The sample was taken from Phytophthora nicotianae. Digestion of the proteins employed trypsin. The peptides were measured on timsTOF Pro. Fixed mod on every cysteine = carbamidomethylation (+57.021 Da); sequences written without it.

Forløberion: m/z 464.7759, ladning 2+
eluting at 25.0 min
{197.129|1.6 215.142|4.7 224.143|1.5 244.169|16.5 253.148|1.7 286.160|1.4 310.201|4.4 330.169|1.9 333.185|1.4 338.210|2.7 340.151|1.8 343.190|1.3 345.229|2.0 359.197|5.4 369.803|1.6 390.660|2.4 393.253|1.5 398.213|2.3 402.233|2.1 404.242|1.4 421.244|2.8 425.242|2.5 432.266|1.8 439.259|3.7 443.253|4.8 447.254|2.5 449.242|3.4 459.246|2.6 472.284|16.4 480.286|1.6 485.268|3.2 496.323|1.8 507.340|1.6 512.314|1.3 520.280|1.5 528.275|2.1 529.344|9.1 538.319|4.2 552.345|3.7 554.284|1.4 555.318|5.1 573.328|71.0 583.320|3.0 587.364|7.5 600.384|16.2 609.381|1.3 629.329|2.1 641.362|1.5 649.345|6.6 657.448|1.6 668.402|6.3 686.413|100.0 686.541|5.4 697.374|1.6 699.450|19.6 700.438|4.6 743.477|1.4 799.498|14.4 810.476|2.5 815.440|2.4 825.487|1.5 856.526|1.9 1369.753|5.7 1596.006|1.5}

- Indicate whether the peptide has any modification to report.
  None to report.

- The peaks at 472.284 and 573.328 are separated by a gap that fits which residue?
  The spacing comes out at 101.044. That corresponds to threonine (T), residue mass 101.048.

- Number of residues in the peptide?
  Its length is 8 residues.

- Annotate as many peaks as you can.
  a2 215.14
y2 244.17
int(TLD) 330.17
b3-H2O 338.21
y3 359.20
b4-H2O 439.26
int(LTLD) 443.25
y4 472.28
b5-H2O 552.35
y5-H2O 555.32
y5 573.33
y6-H2O 668.40
y6 686.41
y7 799.50

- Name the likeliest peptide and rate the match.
  ELLTLDPK, 99%

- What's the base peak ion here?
  At m/z 686.413 the ion is y6, which denotes the last 6 residues (LTLDPK), charge 1+.